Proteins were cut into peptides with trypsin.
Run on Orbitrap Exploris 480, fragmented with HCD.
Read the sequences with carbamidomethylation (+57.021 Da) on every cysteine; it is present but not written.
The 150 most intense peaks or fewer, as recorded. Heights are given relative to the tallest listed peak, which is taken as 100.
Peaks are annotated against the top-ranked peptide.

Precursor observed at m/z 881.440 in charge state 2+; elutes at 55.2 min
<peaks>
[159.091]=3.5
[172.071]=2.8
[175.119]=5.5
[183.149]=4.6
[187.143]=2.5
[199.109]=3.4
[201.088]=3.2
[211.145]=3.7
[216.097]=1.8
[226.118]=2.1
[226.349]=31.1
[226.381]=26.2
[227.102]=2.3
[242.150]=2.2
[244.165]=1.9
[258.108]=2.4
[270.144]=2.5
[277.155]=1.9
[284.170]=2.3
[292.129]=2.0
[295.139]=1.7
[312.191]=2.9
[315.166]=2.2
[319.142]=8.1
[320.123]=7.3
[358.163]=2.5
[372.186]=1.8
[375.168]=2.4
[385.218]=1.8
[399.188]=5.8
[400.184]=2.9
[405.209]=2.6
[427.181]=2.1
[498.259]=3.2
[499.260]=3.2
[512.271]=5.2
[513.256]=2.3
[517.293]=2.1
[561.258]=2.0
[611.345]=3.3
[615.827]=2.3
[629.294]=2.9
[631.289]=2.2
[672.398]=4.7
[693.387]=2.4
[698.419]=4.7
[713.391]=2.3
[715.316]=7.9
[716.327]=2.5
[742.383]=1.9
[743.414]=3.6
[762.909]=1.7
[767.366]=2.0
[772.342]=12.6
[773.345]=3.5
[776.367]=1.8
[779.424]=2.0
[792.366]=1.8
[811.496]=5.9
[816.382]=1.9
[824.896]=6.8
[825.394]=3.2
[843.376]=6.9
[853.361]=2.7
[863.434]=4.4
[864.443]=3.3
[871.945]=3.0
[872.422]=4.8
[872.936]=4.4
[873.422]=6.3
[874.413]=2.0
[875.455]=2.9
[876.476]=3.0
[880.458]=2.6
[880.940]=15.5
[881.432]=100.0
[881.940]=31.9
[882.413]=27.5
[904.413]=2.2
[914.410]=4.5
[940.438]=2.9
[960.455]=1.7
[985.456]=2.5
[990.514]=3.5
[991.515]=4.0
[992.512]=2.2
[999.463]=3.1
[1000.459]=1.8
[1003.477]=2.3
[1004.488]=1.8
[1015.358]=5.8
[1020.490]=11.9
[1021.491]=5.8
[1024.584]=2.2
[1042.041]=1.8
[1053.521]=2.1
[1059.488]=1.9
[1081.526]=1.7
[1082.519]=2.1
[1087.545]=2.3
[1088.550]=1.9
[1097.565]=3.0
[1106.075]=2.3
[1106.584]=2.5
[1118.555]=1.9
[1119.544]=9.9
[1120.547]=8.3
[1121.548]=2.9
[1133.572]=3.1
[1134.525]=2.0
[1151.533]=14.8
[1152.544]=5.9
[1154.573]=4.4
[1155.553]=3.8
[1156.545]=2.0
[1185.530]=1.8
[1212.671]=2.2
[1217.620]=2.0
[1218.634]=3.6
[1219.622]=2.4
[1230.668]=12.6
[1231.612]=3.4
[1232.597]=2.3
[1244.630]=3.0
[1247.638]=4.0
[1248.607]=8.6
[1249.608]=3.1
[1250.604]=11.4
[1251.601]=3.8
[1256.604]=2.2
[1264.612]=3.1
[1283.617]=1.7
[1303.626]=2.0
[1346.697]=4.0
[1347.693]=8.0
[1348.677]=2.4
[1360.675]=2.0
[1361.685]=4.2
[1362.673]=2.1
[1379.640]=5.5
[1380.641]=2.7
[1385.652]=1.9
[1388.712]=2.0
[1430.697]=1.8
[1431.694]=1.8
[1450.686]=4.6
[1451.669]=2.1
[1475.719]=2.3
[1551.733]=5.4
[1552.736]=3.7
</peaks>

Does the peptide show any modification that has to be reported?
Negative.

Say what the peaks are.
284.170 = y2; 385.218 = y3; 499.260 = y4; 713.391 = y6; 873.422 = y7; 1020.490 = y8; 1151.533 = y9; 1250.604 = y10; 1379.640 = y11; 1450.686 = y12; 1551.733 = y13; 776.367 = y13^2; 824.896 = y14^2; 211.145 = b2; 312.191 = b3; 512.271 = b5; 611.345 = b6; 742.383 = b7; 1003.477 = y8-NH3; 1134.525 = y9-NH3; 1232.597 = y10-H2O; 767.366 = y13-H2O^2; 816.382 = y14-NH3^2; 183.149 = a2; 872.422 = p-H2O^2; 872.936 = p-NH3^2; 881.432 = p^2; 270.144 = internal PTA; 375.168 = internal CTL; 399.188 = internal PTAE; 498.259 = internal PTAEV; 629.294 = internal PTAEVM; 825.394 = y14^2 isotope; 881.940 = p^2 isotope; 1004.488 = y8-NH3 isotope; 1021.491 = y8 isotope; 1152.544 = y9 isotope; 1251.601 = y10 isotope; 1380.641 = y11 isotope; 1552.736 = y13 isotope

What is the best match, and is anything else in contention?
LPTAEVMFCTLNTHK - firm

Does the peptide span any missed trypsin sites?
No site was missed.

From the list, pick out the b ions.
b2, b3, b5, b6 and b7.

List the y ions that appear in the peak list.
y2, y3, y4, y6, y7, y8, y9, y10, y11, y12, y13 and y14.